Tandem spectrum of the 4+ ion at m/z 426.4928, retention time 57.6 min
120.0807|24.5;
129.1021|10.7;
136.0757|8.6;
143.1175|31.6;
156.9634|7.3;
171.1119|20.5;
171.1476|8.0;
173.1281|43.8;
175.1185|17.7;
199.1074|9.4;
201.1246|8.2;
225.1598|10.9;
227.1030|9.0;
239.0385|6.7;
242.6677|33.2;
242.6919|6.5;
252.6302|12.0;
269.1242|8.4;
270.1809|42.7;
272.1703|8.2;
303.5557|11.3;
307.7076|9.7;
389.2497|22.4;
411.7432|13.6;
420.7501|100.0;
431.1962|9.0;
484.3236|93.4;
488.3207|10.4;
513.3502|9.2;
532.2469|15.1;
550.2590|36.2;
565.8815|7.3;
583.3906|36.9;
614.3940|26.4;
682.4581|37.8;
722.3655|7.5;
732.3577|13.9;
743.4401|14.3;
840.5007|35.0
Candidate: ERYTISIPETLKPR (prob. 0.99)
Formula: C76H127N21O23
Calculated monoisotopic mass: 1701.9414 Da
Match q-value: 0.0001
Organism: Bos taurus
Measured neutral mass: 1701.942 Da
Stretches of unproven order: E1-T4, I5-I7, L11-K12
Fragment matches: [(420.7501, "y7(2+)"), (550.2590, "b4"), (840.5007, "y7"), (614.3940, "y5"), (175.1185, "y1"), (532.2469, "b4-H2O"), (743.4401, "y6"), (732.3577, "b6-H2O"), (411.7432, "y7-H2O(2+)"), (307.7076, "y5(2+)"), (513.3502, "y4"), (431.1962, "b3-H2O"), (136.0757, "Y immonium"), (269.1242, "b2-NH3"), (272.1703, "y2")]

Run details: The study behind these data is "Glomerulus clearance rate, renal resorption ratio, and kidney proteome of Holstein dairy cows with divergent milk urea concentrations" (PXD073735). The sample analysed here came from Bos taurus. The digestion used trypsin. Analysis was carried out on Q Exactive HF.